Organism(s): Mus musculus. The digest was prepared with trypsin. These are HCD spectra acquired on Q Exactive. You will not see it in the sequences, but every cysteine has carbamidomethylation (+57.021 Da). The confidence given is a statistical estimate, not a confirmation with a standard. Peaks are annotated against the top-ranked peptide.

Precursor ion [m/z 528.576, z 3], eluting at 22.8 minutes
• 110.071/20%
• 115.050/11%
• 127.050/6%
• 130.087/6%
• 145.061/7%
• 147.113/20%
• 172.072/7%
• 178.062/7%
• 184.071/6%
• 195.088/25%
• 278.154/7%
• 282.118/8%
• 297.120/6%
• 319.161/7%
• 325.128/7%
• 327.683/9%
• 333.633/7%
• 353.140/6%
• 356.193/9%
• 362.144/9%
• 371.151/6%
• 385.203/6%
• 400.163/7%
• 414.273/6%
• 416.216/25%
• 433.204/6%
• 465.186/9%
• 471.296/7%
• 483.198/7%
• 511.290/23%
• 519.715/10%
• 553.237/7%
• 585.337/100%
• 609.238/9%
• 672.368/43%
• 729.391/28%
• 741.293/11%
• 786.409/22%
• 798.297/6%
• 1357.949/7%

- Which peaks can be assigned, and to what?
  110.071 -> Imm-H | 115.050 -> internal GG | 127.050 -> internal SG-H2O | 130.087 -> y1-NH3+ | 145.061 -> internal SG | 147.113 -> y1+ | 172.072 -> internal GGG | 195.088 -> b2+ | 282.118 -> b3+ | 327.683 -> y8-H2O++ | 333.633 -> b9-H2O++ | 356.193 -> y9-H2O++ | 362.144 -> b10-H2O++ | 371.151 -> b10++ | 385.203 -> y10-NH3++ | 414.273 -> y4+ | 465.186 -> b6-H2O+ | 471.296 -> y5+ | 483.198 -> b6+ | 511.290 -> y6-NH3+ | 585.337 -> y7+ | 609.238 -> b8-H2O+ | 672.368 -> y8+ | 729.391 -> y9+ | 741.293 -> b10+ | 786.409 -> y10+

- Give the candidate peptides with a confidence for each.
  GHSGGSSGGGGGGSGGGPGIK
Confidence: 0.99

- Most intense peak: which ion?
  The peak at m/z 585.337 is the ion y7+, which here means the last 7 residues (GGGPGIK), charge 1+.

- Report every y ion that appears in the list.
  y1, y4, y5, y7, y8, y9 and y10.